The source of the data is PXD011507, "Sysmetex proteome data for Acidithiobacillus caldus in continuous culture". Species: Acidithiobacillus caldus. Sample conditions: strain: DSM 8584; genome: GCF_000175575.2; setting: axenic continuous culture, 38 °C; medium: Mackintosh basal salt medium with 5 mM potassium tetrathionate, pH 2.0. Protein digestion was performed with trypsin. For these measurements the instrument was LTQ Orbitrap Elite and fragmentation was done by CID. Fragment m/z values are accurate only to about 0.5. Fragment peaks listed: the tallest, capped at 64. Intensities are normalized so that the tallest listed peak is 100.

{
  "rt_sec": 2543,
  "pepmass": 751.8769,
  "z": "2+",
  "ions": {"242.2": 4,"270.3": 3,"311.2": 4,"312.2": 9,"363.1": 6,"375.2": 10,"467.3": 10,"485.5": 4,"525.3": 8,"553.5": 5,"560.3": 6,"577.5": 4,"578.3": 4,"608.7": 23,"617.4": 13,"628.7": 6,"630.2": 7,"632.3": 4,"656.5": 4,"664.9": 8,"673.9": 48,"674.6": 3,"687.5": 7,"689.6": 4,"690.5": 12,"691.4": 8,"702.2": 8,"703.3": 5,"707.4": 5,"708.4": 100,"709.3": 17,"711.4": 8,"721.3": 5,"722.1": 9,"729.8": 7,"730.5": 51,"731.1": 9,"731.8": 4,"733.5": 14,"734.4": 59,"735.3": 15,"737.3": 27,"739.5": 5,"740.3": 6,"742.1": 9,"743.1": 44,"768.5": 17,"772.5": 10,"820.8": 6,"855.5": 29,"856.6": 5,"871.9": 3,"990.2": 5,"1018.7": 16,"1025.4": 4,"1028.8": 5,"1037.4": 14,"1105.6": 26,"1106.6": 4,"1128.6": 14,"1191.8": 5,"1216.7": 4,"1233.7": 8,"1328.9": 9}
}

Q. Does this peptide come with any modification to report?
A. Yes. Modification entry: carbamylation on the N-terminus.

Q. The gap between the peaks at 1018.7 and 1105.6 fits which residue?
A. For a gap of 86.9, the match is serine (S), with residue mass 87.0.

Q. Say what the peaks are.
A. a2 242.2 | b2 270.3 | y2 312.2 | b4-H2O 467.3 | b4 485.5 | y4 525.3 | y10^2 553.5 | y11^2 617.4 | b12^2 or y12-H2O^2 664.9 | y12^2 673.9 | a6 707.4 | y6 711.4 | precursor-H2O^2 743.1 | y7 768.5 | y8 855.5 | y8 iso1 856.6 | y9 1018.7 | y10 1105.6 | y10 iso1 1106.6 | b11 1191.8 | y11 1233.7 | b12 1328.9

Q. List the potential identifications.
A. [+43.0058]-IIQSYSGGENVHR - 0.85

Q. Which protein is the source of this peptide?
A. Heterodisulfide reductase subunit C (BAE27_03050, A0A1E7YQ88), residues 50 to 62; it is shared, with other genes numbering 1.

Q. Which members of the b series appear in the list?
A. b2, b4, b11 and b12.

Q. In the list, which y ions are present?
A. y2, y4, y6, y7, y8, y9, y10, y11 and y12.

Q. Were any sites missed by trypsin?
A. No missed cleavages.